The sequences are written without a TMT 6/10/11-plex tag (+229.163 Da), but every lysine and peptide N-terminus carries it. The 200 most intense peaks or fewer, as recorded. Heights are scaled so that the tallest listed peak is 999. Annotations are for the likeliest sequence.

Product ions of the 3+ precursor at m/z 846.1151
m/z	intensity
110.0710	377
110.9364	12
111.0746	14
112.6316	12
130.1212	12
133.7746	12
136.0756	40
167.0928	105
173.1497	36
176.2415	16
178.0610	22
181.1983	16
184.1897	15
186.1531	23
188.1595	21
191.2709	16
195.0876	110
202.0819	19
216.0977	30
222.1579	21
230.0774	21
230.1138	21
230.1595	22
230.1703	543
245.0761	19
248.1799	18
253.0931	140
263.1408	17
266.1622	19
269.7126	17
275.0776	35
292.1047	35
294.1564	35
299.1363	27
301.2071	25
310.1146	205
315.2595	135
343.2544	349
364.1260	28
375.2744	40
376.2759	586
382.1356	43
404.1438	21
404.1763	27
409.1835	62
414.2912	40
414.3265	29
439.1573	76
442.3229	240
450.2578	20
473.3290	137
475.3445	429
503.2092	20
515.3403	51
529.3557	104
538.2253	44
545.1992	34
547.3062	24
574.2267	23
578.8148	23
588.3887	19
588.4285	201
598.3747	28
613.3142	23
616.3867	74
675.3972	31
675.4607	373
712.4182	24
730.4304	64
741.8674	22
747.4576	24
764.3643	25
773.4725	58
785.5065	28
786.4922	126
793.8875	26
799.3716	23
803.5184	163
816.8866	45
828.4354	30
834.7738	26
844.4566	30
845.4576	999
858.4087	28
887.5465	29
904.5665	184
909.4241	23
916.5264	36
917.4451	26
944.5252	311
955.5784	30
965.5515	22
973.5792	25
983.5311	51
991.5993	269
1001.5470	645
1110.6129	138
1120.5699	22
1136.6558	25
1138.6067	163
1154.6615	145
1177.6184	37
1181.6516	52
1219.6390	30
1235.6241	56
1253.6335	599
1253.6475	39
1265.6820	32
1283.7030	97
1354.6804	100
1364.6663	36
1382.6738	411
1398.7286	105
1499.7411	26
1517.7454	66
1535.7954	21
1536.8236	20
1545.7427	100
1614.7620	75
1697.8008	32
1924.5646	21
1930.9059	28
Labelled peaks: y_1 +K at 376.2759, y_2 +V at 475.3445, y_3 +L at 588.4285, y_4 +S at 675.4607, y_5 +Q at 803.5184, y_6 +T at 904.5665, y_7 +S at 991.5993, y_8 +Y at 1154.6615, y_9 +E at 1283.7030, y_10 +D at 1398.7286, y_11 +H at 1535.7954, b_1 +I at 343.2544, b_2 +V at 442.3229, b_3 +S at 529.3557, b_4 +S at 616.3867, b_5 +N at 730.4304, b_7 +DV at 944.5252, b_8 +G at 1001.5470, b_9 +H at 1138.6067, b_10 +D at 1253.6335, b_11 +E at 1382.6738, b_12 +Y at 1545.7427, b_13²⁺ +S at 816.8866, y_5-H2O at 785.5065, y_5-NH3 at 786.4922, y_6-NH3 at 887.5465, y_7-H2O at 973.5792, y_8-H2O at 1136.6558, b_4-H2O at 598.3747, b_5-H2O at 712.4182, b_6-NH3 at 828.4354, b_8-H2O at 983.5311, b_10-H2O at 1235.6241, b_11-H2O at 1364.6663, b_12-H2O²⁺ at 764.3643, b_13-H2O at 1614.7620, b_14-H2O²⁺ at 858.4087, b_16-H2O at 1930.9059, a_1 at 315.2595, a_2 at 414.3265, a_4 at 588.3887, a_7 at 916.5264, a_9 at 1110.6129, a_11 at 1354.6804, a_12 at 1517.7454, internal GH-CO at 167.0928, internal GH at 195.0876, internal SN at 202.0819, internal QS at 216.0977, internal ND at 230.0774, internal TQ at 230.1138, internal DE at 245.0761, internal HD at 253.0931, internal VGH at 294.1564, internal GHD at 310.1146, internal HDE-H2O at 364.1260, internal HDE at 382.1356, internal SSND at 404.1438, internal STQS at 404.1763, internal DVGH at 409.1835, internal GHDE at 439.1573, internal HDEY at 545.1992, Imm-H at 110.0710, Imm-Y at 136.0756, cleaved tag at 230.1703, Imm-H+i at 111.0746
What it could be: {"IVSSNDVGHDEYSTQSLVK": "very high"}
Modifications: only the fixed ones | Elemental formula: C104[13C]8H180N26[15N]2O38 | Calculated mass: 2535.3222 Da | Precursor error: +0.5 ppm | Explained intensity: 78% | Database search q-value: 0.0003 | Species: Canis lupus | Observed mass: 2535.323 Da | Stretches of unproven order: D6-V7

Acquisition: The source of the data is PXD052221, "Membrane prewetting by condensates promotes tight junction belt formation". The material is from Canis lupus familiaris. Time-resolved APEX2 proximity proteomics of ZO-1 in MDCK-II cells after a calcium switch, to follow how tight junction composition changes during belt assembly. Samples are compared with the calcium-depleted state (time zero) using TMT10plex labelling. Sample details: strain: MDCK-II. Protein cleavage by trypsin. What were the spectra measured on? Orbitrap Fusion Lumos.